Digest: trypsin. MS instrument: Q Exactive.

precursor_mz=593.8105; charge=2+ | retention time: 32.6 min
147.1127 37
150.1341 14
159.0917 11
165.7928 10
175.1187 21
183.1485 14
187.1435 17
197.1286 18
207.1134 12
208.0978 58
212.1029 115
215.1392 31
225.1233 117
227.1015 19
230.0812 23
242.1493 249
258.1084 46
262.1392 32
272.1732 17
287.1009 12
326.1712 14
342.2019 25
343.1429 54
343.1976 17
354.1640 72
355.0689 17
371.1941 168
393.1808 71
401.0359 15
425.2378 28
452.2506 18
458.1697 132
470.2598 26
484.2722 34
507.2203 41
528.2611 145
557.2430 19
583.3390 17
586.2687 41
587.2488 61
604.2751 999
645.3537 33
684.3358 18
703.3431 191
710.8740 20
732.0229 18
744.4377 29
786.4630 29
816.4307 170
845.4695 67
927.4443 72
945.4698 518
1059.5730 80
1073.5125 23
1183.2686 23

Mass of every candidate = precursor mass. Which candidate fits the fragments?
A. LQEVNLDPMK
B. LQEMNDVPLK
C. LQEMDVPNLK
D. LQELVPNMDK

It's D: LQELVPNMDK. Matched b and y ions stand at 7 for A, 7 for B, 7 for C and 13 for D.

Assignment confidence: 0.99
Peak assignments: y1 at 147.1127; internal VP at 197.1286; internal PN at 212.1029; b2-17 at 225.1233; b2 at 242.1493; internal QE at 258.1084; y2 at 262.1392; internal ELV at 342.2019; internal PNM at 343.1429; a3 at 343.1976; b3-17 at 354.1640; b3 at 371.1941; y3 at 393.1808; internal PNMD at 458.1697; internal QELV at 470.2598; b4 at 484.2722; y4 at 507.2203; y9-18^2 at 528.2611; b5 at 583.3390; y5-18 at 586.2687; y5-17 at 587.2488; y5 at 604.2751; y6 at 703.3431; y7 at 816.4307; y8-18 at 927.4443; y8 at 945.4698; y9 at 1073.5125